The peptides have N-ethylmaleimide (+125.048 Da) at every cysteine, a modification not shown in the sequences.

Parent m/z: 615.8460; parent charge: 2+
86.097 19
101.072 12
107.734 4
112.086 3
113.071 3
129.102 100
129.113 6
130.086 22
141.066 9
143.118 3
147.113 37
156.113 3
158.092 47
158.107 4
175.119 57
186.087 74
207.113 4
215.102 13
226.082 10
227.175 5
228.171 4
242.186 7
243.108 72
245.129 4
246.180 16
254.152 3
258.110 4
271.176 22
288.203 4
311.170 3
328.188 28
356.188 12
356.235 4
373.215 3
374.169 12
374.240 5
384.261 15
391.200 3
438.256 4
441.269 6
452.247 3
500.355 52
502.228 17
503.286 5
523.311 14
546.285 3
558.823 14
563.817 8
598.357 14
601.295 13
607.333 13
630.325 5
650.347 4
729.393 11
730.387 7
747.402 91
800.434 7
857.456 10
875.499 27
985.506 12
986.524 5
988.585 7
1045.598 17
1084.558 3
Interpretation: NAGLKPFEQVK
Estimated confidence: 0.99
Chemical formula: C56H91N15O16
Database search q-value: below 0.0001
From protein: Long-chain-fatty-acid--CoA ligase 1 (Acsl1, P18163)
Protein's organism: Rattus norvegicus
Order not fixed by the main ion series: none
Assignments: L/I immonium at 86.097, Q immonium at 101.072, y1-H2O at 129.102, y1-NH3 at 130.086, y1 at 147.113, a2 at 158.092, b2 at 186.087, b3-NH3 at 226.082, y2-H2O at 228.171, internal-LK at 242.186, b3 at 243.108, internal-PF at 245.129, y2 at 246.180, internal-EQ at 258.110, b4 at 356.188, internal-PFE at 374.169, y3 at 374.240, y7 2+ at 438.256, internal-PFEQ at 502.228, y4 at 503.286, y9 2+ at 523.311, y10 2+ at 558.823, internal-PFEQV at 601.295, precursor-NH3 2+ at 607.333, y5 at 650.347, y6-H2O at 729.393, y6-NH3 at 730.387, y6 at 747.402, b8 at 857.456, y7 at 875.499, b9 at 985.506, y8 at 988.585, y9 at 1045.598, b10 at 1084.558

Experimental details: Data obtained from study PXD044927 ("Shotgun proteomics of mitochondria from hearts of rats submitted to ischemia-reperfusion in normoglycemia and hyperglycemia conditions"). In terms of species, the sample is from Rattus norvegicus. Sample details: material: cardiac mitochondria; treatment: ex vivo ischemia-reperfusion; medium: hyperglycemic Krebs-Henseleit buffer. The protease used was trypsin. Acquired on Q Exactive HF.